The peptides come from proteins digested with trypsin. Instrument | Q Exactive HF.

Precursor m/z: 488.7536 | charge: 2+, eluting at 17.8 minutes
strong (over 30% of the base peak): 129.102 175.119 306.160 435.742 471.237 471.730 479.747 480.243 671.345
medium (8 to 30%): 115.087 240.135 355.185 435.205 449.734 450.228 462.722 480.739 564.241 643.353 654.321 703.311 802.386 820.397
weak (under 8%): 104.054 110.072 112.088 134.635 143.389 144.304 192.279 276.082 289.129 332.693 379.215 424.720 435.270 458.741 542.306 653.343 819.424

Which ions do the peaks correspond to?
175.12: y1 +R
306.16: y2 +M
435.21: y3 +E
564.24: y4 +E
424.72: y6²⁺ +KR
542.31: b4
671.35: b5 +E
802.39: b6 +M
289.13: y2-NH3
703.31: y5-NH3
240.14: b2-NH3
653.34: b5-H2O
654.32: b5-NH3
643.35: a5
479.75: parent-H2O²⁺
480.24: parent-NH3²⁺
104.05: imm M
112.09: imm R-NH3

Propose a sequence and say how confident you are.
QKREEMR
Confidence: almost certain
Also possible: none found

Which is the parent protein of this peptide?
Caldesmon (CALD1, Q05682), residues 13 to 19.

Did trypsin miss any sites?
The peptide has 2, after K2 and R3.

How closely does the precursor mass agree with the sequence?
Against the calculated m/z of 488.7533, the error is +0.7 ppm.